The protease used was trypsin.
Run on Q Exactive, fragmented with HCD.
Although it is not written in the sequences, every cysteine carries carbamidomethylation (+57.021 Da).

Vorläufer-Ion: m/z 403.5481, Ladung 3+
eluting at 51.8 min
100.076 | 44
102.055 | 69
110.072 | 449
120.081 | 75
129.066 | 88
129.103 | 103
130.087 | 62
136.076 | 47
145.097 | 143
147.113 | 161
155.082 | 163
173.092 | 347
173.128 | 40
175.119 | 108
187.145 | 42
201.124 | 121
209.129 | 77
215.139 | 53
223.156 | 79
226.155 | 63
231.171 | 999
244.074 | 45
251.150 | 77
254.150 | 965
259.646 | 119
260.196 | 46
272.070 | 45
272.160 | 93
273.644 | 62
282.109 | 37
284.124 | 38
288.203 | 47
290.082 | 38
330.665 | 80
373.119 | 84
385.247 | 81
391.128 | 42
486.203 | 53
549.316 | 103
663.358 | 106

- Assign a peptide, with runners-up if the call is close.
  {"HLGTHNFGGIR": 0.99}

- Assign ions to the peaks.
  110.072 (immonium H) | 120.081 (immonium F) | 175.119 (y1) | 223.156 (a2) | 251.150 (b2) | 254.150 (int LGT-H2O) | 272.160 (int LGT) | 273.644 (b5^2) | 288.203 (y2) | 330.665 (b6^2) | 549.316 (y5) | 663.358 (y6)

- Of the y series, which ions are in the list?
  y1, y2, y5 and y6.

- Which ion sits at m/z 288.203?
  It is y2 at m/z 288.203: the last 2 residues (IR), charge 1+.

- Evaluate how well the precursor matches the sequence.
  Calculated m/z 403.5476 implies an error of +1.2 ppm.

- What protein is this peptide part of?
  V-type proton ATPase 116 kDa subunit a 1 (ATP6V0A1, Q9I8D0, Gallus gallus), residues 668 to 678.